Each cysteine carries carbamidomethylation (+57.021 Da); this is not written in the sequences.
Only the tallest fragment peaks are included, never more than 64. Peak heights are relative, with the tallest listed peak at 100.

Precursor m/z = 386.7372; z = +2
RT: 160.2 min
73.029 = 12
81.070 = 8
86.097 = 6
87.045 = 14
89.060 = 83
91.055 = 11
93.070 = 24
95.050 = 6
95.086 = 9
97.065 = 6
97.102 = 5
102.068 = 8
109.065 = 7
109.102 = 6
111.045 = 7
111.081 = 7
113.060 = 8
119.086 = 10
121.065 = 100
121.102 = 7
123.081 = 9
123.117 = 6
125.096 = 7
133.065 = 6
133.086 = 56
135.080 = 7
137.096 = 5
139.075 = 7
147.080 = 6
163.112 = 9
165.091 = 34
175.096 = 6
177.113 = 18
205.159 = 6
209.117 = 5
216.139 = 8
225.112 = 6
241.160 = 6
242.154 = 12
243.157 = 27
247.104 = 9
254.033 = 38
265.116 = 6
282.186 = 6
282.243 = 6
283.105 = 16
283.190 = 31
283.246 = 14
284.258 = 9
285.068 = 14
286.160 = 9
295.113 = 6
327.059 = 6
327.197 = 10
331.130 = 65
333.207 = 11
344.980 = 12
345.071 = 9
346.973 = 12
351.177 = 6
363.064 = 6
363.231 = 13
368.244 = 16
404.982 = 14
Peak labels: none
Assignment: unknown
Precursor neutral mass: 771.460 Da

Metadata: The sample was taken from Stylophora pistillata. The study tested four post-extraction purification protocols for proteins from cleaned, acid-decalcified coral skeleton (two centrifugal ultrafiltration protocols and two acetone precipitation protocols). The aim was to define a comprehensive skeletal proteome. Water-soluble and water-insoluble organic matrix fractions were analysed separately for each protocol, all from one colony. Experimental condition: material: skeleton organic matrix; extract: water-insoluble organic matrix (ISOM). Proteins were subjected to digestion with trypsin. Spectra from Orbitrap Fusion Lumos.